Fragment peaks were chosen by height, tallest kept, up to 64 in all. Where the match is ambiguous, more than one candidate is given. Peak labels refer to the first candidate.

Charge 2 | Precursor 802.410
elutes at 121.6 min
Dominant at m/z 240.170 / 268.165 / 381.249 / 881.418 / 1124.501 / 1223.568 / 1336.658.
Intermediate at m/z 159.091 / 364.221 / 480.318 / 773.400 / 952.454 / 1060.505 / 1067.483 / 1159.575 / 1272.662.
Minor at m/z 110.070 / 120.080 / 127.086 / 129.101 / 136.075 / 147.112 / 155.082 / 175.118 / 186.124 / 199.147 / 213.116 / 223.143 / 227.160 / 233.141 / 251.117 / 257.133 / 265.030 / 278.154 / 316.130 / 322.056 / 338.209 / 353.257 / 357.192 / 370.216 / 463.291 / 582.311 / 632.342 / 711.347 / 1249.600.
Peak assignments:
  120.080 immonium F
  127.086 a1+
  155.082 b1+
  175.118 y1+
  240.170 a2+
  268.165 b2+
  353.257 a3+
  364.221 b3-NH3+
  381.249 b3+
  463.291 b4-NH3+
  480.318 b4+
  881.418 y7+
  952.454 y8+
  1060.505 y10-CH4SO+
  1067.483 y9+
  1124.501 y10+
  1159.575 y11-CH4SO+
  1223.568 y11+
  1272.662 y12-CH4SO+
  1336.658 y12+
Leading candidate: (+26)-QILVGDAPSLDM(ox)FR
Confidence: 70%
Also possible: (+26)-QILVGDAP(ox)SLDMFR (confidence 10%)
Too few site-determining ions to place the modification firmly.

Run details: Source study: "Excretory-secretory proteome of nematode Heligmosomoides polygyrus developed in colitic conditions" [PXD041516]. The material is from Heligmosomoides polygyrus bakeri. Recorded for this sample: material: excretory-secretory products; time: L4 stage (6 days post infection). The proteins underwent trypsin digestion. Measurements were performed with LTQ Orbitrap Elite as the instrument.